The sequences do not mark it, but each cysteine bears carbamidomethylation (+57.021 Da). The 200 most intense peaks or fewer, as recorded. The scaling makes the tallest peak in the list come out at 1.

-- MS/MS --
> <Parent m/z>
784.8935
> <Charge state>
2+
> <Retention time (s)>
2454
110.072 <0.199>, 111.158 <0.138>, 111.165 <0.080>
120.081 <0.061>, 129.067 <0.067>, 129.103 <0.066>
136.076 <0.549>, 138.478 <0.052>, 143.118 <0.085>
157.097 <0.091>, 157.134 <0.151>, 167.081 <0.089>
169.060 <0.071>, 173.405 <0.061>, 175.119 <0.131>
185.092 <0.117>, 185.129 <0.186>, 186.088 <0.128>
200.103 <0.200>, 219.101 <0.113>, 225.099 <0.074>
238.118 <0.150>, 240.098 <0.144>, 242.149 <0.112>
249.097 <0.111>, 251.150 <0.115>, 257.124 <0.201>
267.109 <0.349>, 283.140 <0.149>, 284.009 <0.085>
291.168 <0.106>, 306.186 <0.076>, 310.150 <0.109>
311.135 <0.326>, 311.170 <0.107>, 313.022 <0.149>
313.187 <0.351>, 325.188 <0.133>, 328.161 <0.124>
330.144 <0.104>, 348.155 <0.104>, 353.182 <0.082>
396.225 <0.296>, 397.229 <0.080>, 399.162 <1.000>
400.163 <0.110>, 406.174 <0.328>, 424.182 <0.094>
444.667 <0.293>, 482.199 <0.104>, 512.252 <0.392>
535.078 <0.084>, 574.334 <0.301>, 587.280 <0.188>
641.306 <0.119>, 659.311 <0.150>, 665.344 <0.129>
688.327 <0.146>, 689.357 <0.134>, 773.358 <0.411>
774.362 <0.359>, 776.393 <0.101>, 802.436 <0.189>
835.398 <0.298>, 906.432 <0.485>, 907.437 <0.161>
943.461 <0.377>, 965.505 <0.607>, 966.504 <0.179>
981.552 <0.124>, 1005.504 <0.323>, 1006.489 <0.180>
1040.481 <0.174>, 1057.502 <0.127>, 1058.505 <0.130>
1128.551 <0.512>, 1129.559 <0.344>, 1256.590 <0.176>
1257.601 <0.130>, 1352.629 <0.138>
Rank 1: IAQGAANGINFLHEN [99%]
Monoisotopic mass: 1567.7743 Da; Error: -1.2 ppm; Bond coverage: 9 of 14; Protein's organism: Homo sapiens; Neutral mass: 1567.772 Da
Ion assignments: y3 at 399.162, y4 at 512.252, y5 at 659.311, y6 at 773.358, y8 at 943.461, y9 at 1057.502, y10 at 1128.551, y12 at 1256.590, b2 at 185.129, b3 at 313.187, y5-H2O at 641.306, y9-NH3 at 1040.481, b4-NH3 at 353.182, b8-H2O at 665.344, a2 at 157.134, p-NH3++ at 776.393, GAA internal at 200.103, AQG internal at 257.124, AQGA internal at 328.161, H immonium at 110.072, F immonium at 120.081, y3 13C at 400.163, y6 13C at 774.362, y9 13C at 1058.505, y10 13C at 1129.559, y12 13C at 1257.601

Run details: The sample comes from Homo sapiens. Which fragmentation method? HCD.